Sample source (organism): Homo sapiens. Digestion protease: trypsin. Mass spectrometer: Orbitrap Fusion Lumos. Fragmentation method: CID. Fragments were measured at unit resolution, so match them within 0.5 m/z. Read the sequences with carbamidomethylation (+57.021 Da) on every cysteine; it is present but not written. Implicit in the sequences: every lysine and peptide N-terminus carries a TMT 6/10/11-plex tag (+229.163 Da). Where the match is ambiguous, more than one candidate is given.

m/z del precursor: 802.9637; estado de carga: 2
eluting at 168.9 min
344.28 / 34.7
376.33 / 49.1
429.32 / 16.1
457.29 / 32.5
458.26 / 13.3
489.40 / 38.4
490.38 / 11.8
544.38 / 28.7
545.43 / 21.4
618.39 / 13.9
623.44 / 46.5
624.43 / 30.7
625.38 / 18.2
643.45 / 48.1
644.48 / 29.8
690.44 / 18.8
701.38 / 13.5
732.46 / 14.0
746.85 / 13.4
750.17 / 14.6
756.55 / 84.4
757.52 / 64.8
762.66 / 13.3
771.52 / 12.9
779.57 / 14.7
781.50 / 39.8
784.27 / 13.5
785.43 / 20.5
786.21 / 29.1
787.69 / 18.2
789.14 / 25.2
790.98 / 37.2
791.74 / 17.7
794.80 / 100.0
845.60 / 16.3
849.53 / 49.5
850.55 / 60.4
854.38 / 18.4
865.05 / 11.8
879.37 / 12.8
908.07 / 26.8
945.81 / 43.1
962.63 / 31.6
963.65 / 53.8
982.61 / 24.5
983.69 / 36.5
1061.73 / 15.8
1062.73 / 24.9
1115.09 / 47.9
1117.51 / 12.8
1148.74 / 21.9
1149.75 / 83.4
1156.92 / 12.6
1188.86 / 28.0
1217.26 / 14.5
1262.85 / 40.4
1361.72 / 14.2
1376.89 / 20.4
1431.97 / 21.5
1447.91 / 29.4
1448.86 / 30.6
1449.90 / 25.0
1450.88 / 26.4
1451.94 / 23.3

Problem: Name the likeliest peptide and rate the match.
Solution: NLSVLPESTLFR - 0.99

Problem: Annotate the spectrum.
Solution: b1 = 344.28; a2 = 429.32; b2 = 457.29; b2 13C = 458.26; b3 = 544.38; y5 = 623.44; b4 = 643.45; b5 = 756.55; y7 = 849.53; y8 = 962.63; b7 = 982.61; y9 = 1061.73; y10 = 1148.74

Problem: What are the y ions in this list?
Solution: y5, y7, y8, y9 and y10.

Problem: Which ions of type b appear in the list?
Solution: b1, b2, b3, b4, b5 and b7.

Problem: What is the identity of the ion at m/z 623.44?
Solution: Assignment for m/z 623.44: y5, i.e. the last 5 residues (STLFR), charge 1+.

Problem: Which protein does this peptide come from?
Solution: DNA replication ATP-dependent helicase/nuclease DNA2 (DNA2, P51530), residues 550 to 561.